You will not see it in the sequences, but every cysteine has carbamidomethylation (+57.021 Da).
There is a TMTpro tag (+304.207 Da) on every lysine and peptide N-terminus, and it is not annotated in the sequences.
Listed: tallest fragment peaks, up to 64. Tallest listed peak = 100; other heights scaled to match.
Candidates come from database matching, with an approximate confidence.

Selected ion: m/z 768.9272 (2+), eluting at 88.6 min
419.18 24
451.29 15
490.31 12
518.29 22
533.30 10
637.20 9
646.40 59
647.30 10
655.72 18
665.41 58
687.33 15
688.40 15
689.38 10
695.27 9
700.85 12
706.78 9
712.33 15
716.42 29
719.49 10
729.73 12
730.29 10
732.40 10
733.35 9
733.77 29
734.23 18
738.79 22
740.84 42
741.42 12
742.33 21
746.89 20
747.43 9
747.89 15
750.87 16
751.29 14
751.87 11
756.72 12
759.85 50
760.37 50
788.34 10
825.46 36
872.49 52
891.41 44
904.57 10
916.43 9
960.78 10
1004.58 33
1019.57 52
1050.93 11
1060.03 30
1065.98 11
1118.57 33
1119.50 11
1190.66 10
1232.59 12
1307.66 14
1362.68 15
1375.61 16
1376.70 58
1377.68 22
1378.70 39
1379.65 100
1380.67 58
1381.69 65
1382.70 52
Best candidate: NVFPELWTAR
Confidence: secure
Other candidates: none
Mods: only the fixed ones | Elemental formula: C66[13C]7H110N16[15N]2O18 | Monoisotopic mass: 1535.8421 Da | Precursor mass error: -1.5 ppm | Explained intensity: 31% | Protein match: Tryptophan 2,3-dioxygenase (kynA, A0A291QCN7) | Organism: Streptomyces formicae | Neutral mass: 1535.840 Da | Order not fixed by the main ion series: P4-E5, T8-A9
Ions assigned: y4 533.30; y5 +L 646.40; y7 +PE 872.49; y8 +F 1019.57; y9 +V 1118.57; b1 +N 419.18; b2 +V 518.29; b3 +F 665.41; b5 +PE 891.41; b6 +L 1004.58; b7 +W 1190.66; b9 +TA 1362.68; a2 490.31; precursor-H2O²⁺ 759.85; y9 isotope 1119.50

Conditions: The sample comes from Streptomyces formicae. Sample conditions: material: whole-cell biomass; medium: SFM agar; time: 5 days growth. The digest was prepared with trypsin. Acquisition details: instrument Orbitrap Eclipse, fragmentation CID. The fragment scans are low resolution (about ±0.5 m/z).